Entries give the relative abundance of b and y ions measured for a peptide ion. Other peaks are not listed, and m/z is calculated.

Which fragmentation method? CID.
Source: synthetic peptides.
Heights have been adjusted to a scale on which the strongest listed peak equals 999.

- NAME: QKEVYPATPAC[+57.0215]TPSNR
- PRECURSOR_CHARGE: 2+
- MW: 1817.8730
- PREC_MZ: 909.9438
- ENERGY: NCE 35
peak_mz height label
289.162 2 y2+
376.194 4 y3+
386.203 18 b3+
459.240 1 b8++
473.247 46 y4+
485.272 20 b4+
502.235 7 y9++
574.294 17 y5+
586.280 12 y11++
623.300 5 b11++
648.335 69 b5+
667.812 7 y12++
673.824 4 b12++
717.346 2 y13++
722.350 3 b13++
734.325 11 y6+
745.388 31 b6+
805.362 11 y7+
816.425 5 b7+
822.888 1 b15++
902.415 999 y8+
917.473 2 b8+
1003.463 49 y9+
1074.500 22 y10+
1085.563 3 b10+
1171.552 584 y11+
1245.593 8 b11+
1334.616 107 y12+
1346.641 9 b12+
1433.684 39 y13+
1443.694 1 b13+
1562.727 31 y14+
1644.769 5 b15+
$$$$

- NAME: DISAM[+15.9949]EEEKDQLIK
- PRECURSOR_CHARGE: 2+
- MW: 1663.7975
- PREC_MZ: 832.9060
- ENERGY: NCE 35
peak_mz height label
260.197 109 y2+
316.150 43 b3+
373.281 79 y3+
387.187 15 b4+
437.256 5 y7++
501.340 419 y4+
525.226 56 b9++
534.223 58 b5+
566.298 30 y9++
582.740 126 b10++
616.366 311 y5+
639.816 156 y10++
646.769 274 b11++
663.265 109 b6+
675.334 382 y11++
703.311 420 b12++
718.851 939 y12++
744.461 522 y6+
759.853 77 b13++
775.393 999 y13++
792.308 467 b7+
873.504 410 y7+
921.351 176 b8+
1002.547 343 y8+
1049.446 107 b9+
1131.589 343 y9+
1164.473 610 b10+
1278.625 163 y10+
1292.531 234 b11+
1349.662 83 y11+
1405.615 317 b12+
1436.694 81 y12+
1518.699 328 b13+
$$$$

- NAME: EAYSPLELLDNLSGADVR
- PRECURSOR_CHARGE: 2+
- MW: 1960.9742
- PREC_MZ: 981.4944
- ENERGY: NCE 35
peak_mz height label
274.187 61 y2+
364.150 48 b3+
389.214 207 y3+
451.182 81 b4+
460.251 63 y4+
473.733 13 y9++
517.273 464 y5+
530.275 34 y10++
548.235 20 b5+
604.305 608 y6+
651.338 18 y12++
661.319 63 b6+
707.880 34 y13++
717.389 255 y7+
756.407 437 y14++
790.362 324 b7+
799.923 301 y15++
831.432 476 y8+
881.455 201 y16++
903.446 280 b8+
946.459 999 y9+
1016.530 266 b9+
1059.543 640 y10+
1131.557 195 b10+
1172.627 670 y11+
1245.600 168 b11+
1301.670 247 y12+
1358.684 257 b12+
1414.754 40 y13+
1445.716 173 b13+
1502.737 50 b14+
1511.806 559 y14+
1573.774 117 b15+
1598.838 124 y15+
1688.801 103 b16+
1761.902 10 y16+
1787.870 82 b17+
1832.939 7 y17+
$$$$